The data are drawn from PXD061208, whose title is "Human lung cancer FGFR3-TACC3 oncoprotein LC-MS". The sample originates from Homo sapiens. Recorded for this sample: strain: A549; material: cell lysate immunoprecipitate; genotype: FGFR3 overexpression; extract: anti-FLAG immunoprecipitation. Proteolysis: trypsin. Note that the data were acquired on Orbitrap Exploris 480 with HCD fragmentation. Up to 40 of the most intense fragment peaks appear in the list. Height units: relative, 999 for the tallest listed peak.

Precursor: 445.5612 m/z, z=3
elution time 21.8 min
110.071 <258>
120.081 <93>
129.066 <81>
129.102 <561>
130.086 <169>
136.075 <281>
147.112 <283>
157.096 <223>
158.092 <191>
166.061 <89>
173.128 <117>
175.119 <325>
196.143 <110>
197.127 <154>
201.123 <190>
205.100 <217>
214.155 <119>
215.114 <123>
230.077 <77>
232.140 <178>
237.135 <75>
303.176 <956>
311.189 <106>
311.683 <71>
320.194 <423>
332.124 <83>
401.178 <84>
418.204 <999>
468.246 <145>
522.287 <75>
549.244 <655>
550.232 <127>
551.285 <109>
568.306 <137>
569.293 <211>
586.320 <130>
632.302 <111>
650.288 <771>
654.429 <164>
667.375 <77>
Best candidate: QIKDTVTMDAGR - confident, 99%
Modifications: none
Molecular formula: C54H95N17O20S
Explained intensity: 59%
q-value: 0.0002
Organism: Homo sapiens
Neutral mass: 1333.662 Da
Marked peaks: y1 = 175.119; y2 = 232.140; y3 = 303.176; y4 = 418.204; y5 = 549.244; y6 = 650.288; b5 = 586.320; y1-NH3 = 158.092; y2-NH3 = 215.114; y4-NH3 = 401.178; b4-NH3 = 468.246; b5-H2O = 568.306; b5-NH3 = 569.293; b6-H2O = 667.375; a2 = 214.155; internal AG = 129.066; internal TV-CO = 173.128; internal TV = 201.123